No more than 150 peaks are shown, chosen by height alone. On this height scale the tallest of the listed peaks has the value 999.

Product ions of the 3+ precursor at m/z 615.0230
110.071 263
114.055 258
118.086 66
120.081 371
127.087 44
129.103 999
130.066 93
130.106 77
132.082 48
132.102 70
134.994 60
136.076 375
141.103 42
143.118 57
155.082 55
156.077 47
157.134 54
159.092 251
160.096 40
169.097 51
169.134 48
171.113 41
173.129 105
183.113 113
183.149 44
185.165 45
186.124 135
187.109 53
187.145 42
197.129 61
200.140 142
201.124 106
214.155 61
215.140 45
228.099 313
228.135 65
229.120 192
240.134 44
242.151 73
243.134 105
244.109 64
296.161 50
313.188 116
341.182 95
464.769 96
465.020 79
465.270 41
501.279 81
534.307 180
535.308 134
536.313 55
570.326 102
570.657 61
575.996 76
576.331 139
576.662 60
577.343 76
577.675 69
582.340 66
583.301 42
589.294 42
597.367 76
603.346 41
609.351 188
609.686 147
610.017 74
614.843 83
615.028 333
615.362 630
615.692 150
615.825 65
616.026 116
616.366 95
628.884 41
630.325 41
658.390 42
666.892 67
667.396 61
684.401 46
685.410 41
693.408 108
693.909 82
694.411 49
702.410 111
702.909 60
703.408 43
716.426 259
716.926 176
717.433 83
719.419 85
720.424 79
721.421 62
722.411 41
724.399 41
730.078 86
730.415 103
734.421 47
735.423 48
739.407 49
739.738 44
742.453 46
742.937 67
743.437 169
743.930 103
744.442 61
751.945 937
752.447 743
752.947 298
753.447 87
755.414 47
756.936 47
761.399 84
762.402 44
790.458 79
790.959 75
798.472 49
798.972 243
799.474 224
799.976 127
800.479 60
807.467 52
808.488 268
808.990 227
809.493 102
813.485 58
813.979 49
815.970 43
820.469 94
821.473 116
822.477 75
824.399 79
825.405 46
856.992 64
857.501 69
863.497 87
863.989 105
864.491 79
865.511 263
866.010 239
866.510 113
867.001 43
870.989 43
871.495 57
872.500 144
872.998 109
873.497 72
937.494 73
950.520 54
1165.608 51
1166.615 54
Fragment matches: [(118.09, "y1 +V"), (666.89, "y10^2+"), (716.43, "y11^2+ +V"), (751.95, "y12^2+ +A"), (808.49, "y13^2+ +I"), (865.51, "y14^2+ +N"), (577.34, "y14^3+"), (114.06, "b1 +[+42.0106]-A"), (228.10, "b2 +N"), (341.18, "b3 +I"), (798.97, "b13^2+"), (863.50, "b14^2+ +E"), (229.12, "y2-18"), (742.94, "y12-18^2+"), (743.44, "y12-17^2+"), (856.99, "y14-17^2+"), (790.46, "b13-17^2+"), (313.19, "a3"), (609.35, "parent-17^3+"), (615.03, "parent^3+"), (120.08, "Imm-F"), (577.68, "y14^3+ isotope"), (609.69, "parent-17^3+ isotope"), (610.02, "parent-17^3+ 2nd isotope"), (615.36, "parent^3+ isotope"), (615.69, "parent^3+ 2nd isotope"), (616.03, "parent^3+ 3rd isotope"), (667.40, "y10^2+ isotope"), (716.93, "y11^2+ isotope"), (717.43, "y11^2+ 2nd isotope"), (752.45, "y12^2+ isotope"), (752.95, "y12^2+ 2nd isotope"), (753.45, "y12^2+ 3rd isotope"), (790.96, "b13-17^2+ isotope"), (799.47, "b13^2+ isotope"), (799.98, "b13^2+ 2nd isotope"), (800.48, "b13^2+ 3rd isotope"), (808.99, "y13^2+ isotope"), (809.49, "y13^2+ 2nd isotope"), (857.50, "y14-17^2+ isotope"), (866.01, "y14^2+ isotope"), (866.51, "y14^2+ 2nd isotope")]
Likeliest peptide: [+42.0106]-ANIAVQRIKREFKEV
Estimated probability: 0.99
Other possibilities: none close
Precursor mass error: -0.2 ppm | Explained intensity: 48% | Backbone bonds with an ion: 7 of 14 | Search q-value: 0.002 | Protein: Ubiquitin-conjugating enzyme E2 K (UBE2K, P61086) | Protein positions: 2-16 | Organism: Homo sapiens | Neutral mass: 1842.047 Da

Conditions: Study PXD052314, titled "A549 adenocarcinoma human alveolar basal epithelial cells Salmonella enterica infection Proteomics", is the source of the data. The study covers Escherichia coli and Homo sapiens. A549 cells infected with Salmonella enterica; MAPP proteasome-peptide isolation, proteasome pull-down and whole-cell extract; trypsin digestion for shotgun; label-free LC-MS/MS on Orbitrap Exploris 480. Conditions of this sample: strain: A549; material: cells. Was there a digestion step? No, the peptides were measured without protease treatment. Instrument: Orbitrap Exploris 480; fragmentation: HCD.